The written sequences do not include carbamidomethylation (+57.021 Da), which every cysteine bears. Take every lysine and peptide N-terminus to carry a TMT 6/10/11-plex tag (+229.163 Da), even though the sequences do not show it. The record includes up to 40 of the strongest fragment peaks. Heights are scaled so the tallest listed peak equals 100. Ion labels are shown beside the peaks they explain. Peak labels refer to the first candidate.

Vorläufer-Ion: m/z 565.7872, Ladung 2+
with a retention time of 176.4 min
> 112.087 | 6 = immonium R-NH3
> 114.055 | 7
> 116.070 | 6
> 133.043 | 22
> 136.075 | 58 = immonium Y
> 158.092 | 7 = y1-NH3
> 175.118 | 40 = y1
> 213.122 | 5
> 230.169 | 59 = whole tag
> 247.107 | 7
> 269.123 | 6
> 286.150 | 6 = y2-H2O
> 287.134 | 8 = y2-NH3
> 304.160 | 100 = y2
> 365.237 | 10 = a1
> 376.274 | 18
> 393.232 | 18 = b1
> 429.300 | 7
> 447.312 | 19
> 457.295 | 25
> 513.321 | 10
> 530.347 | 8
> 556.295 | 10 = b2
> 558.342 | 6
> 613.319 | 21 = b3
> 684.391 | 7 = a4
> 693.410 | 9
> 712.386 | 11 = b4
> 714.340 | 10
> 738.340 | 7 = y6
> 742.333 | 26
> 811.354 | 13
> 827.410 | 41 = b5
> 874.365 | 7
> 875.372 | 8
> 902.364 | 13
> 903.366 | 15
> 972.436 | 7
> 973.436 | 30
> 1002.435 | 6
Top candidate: YYGVDER - almost certain, 99%
Mods: only the fixed ones
Formula: C48[13C]4H76N11[15N]O16
Calculated monoisotopic mass: 1129.5607 Da
Bond coverage: 6 of 6
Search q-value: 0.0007
Order taken from the database: none

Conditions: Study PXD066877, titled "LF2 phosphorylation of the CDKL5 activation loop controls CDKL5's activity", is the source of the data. Sample from Chlamydomonas reinhardtii. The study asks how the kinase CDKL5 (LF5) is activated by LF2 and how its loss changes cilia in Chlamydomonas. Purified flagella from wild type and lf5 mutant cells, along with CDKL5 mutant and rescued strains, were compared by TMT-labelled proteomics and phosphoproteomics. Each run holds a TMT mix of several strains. The sample: method: TMT 6-plex, Q Exactive Plus. The peptides result from digestion with trypsin. The data were collected using HCD fragmentation.